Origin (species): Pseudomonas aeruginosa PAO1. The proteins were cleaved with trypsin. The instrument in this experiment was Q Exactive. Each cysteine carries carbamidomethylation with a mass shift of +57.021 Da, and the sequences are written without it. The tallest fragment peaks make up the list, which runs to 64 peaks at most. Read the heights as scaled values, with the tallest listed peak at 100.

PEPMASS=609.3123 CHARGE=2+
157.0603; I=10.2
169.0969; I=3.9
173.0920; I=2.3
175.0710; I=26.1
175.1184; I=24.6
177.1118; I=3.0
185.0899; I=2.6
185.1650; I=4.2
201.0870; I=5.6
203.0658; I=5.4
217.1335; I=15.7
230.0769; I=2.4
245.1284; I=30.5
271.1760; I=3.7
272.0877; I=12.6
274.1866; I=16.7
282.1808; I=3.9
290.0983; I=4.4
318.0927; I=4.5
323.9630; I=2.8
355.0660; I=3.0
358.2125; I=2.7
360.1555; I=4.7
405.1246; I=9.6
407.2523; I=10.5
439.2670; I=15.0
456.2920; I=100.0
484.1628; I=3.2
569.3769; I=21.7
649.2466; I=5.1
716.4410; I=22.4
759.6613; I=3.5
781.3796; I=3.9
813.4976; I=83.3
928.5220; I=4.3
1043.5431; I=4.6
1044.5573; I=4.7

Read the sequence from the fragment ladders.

For precursor m/z 609.3123 and charge 2+: neutral mass 1216.610 Da.

The y ladder begins at 19.018 (water plus a proton) and is read from the C-terminus:
y1 175.1184: +156.1006 = R
y ion 456.2920: +281.1736 = residues not identified by this step
y ion 569.3769: +113.0849 = L/I
y ion 716.4410: +147.0641 = F
y ion 813.4976: +97.0566 = P
y ion 928.5220: +115.0244 = D
y ion 1043.5431: +115.0211 = D
Last y ion to MH+: 174.07 = tentatively S + S

b series, read from the N-terminus, starting from a proton (1.007):
b2 175.0710: +174.0637 = tentatively S + S
b3 290.0983: +115.0273 = D
b4 405.1246: +115.0263 = D
b6 649.2466: +244.1220 = tentatively F + P, or L/I + M, order unknown

Result: {174.0637}DDPFL{281.1736}R, incomplete where a mass is shown. L = Leu or Ile.

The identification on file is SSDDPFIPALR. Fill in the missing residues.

- SS: calculated 174.064, observed 174.0637
- PAL: calculated 281.174, observed 281.1736
The whole peptide comes to 1216.609 Da, against 1216.610 measured.

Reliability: 99%
Peak labels:
y1: 175.1184
y4: 456.2920
y5: 569.3769
y6: 716.4410
y7: 813.4976
y7^2+: 407.2523
y8: 928.5220
y9: 1043.5431
b2: 175.0710
b3: 290.0983
b4: 405.1246
b6: 649.2466
y2-17: 271.1760
y4-17: 439.2670
b2-18: 157.0603
b3-18: 272.0877
b5-18: 484.1628
PA internal: 169.0969
SD internal: 203.0658
PF-28 internal: 217.1335
PF internal: 245.1284
IPA internal: 282.1808
SDD internal: 318.0927
PFI internal: 358.2125
DPF internal: 360.1555